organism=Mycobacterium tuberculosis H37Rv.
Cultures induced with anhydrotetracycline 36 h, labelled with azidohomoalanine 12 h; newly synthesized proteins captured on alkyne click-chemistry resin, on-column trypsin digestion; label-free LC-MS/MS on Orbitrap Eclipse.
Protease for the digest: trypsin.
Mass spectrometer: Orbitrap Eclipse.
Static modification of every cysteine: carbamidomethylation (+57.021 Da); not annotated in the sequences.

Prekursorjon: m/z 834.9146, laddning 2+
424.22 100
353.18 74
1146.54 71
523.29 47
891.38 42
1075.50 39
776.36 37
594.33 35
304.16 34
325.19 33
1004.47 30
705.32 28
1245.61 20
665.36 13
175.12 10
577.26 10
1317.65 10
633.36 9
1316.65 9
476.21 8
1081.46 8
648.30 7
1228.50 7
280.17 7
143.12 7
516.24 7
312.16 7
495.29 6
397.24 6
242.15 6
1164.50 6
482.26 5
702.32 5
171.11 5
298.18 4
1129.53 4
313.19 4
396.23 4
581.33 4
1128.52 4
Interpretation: [-17.0265]-QAAVAVAALDAGATGDER (0.99)
Modifications: cyclisation to pyroglutamate on the N-terminus
Chemical formula: C69H113N21O27
Calculated monoisotopic mass: 1667.8115 Da
Precursor error: +1.9 ppm
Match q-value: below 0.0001
Neutral mass: 1667.815 Da
Order not fixed by the main ion series: Q1-V4, G15-D16
Matched peaks: 175.12 is y1; 304.16 is y2; 476.21 is y4; 577.26 is y5; 648.30 is y6; 705.32 is y7; 776.36 is y8; 891.38 is y9; 1004.47 is y10; 1075.50 is y11; 1146.54 is y12; 1245.61 is y13; 1316.65 is y14; 353.18 is b4; 424.22 is b5; 523.29 is b6; 594.33 is b7; 665.36 is b8; 1128.52 is y12-H2O; 325.19 is a4; 396.23 is a5; 495.29 is a6; 143.12 is AV-CO internal; 171.11 is AV internal; 242.15 is AAV internal; 313.19 is AAVA internal; 1129.53 is y12-H2O M+1; 1317.65 is y14 M+1
Likely interfering peptide: DTLIM[+15.9949]SYEWPEDR, charge 2, m/z 835.87; its peaks: 516.24 is y4; 702.32 is y5; 1081.46 is y8; 1228.50 is y9